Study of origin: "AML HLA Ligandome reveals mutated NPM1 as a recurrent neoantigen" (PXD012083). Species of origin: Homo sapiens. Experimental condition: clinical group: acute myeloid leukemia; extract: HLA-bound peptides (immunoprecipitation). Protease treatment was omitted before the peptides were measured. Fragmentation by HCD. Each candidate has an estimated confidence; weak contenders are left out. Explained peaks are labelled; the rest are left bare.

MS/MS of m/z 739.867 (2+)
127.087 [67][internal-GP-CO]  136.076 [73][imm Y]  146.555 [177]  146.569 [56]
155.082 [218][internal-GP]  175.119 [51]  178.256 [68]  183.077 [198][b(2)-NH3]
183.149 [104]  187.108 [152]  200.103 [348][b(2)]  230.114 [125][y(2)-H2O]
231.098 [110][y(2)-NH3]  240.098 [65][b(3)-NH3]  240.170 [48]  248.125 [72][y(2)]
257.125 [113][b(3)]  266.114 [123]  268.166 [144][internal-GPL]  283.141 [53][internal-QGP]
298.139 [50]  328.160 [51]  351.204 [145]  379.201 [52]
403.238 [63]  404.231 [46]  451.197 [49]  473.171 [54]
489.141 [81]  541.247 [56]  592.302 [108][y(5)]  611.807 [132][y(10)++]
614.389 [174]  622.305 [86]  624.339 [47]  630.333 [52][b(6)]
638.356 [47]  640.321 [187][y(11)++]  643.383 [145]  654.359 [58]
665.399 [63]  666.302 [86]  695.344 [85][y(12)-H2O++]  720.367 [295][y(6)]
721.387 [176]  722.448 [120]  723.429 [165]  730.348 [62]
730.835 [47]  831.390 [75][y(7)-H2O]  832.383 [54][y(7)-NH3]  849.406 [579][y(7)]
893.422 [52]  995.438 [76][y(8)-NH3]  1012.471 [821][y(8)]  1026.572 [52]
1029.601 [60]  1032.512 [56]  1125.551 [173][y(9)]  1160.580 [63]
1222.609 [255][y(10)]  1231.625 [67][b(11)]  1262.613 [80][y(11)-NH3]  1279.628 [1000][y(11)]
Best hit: AQGPLYEQRSTQT
Match confidence: 99%
Modified residues: none
Elemental formula: C62H99N19O23
Calculated monoisotopic mass: 1477.7161 Da
Matched intensity: 65%
Bonds covered: 8 of 12
Protein match: Ubiquitin-associated protein 2-like (UBAP2L, Q14157)
Residues: 587-599
Organism: Homo sapiens
Order not fixed by the main ion series: A1-Q2, R9-T11, Q12-T13